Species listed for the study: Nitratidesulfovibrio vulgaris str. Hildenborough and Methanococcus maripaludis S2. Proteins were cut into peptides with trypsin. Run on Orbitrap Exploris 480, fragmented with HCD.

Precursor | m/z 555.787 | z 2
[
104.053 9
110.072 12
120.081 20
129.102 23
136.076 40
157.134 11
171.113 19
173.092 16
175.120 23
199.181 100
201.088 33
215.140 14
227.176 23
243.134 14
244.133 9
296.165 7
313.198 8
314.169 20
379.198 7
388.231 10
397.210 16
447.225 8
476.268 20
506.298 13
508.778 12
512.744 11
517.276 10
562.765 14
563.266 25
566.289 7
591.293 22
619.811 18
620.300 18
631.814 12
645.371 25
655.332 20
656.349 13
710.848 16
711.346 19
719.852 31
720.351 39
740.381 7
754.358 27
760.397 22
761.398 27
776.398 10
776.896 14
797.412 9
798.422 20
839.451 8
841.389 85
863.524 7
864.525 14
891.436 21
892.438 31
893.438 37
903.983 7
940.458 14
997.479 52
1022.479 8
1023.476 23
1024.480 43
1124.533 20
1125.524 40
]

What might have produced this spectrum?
{"IGVSYDMLGR": 0.99}

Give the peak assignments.
- imm. M, 104.053
- imm. Y, 136.076
- b2, 171.113
- y1, 175.120
- y4, 476.268
- y5, 591.293
- y6, 754.358
- y7, 841.389
- y8, 940.458
- y9, 997.479
Probable second peptide in the scan: IIEALTMMDKENVR (3+, m/z 554.96): b2 227.176, y3 388.231, y4 517.276, y5 645.371, y6 760.397, y7 891.436, y8 1022.479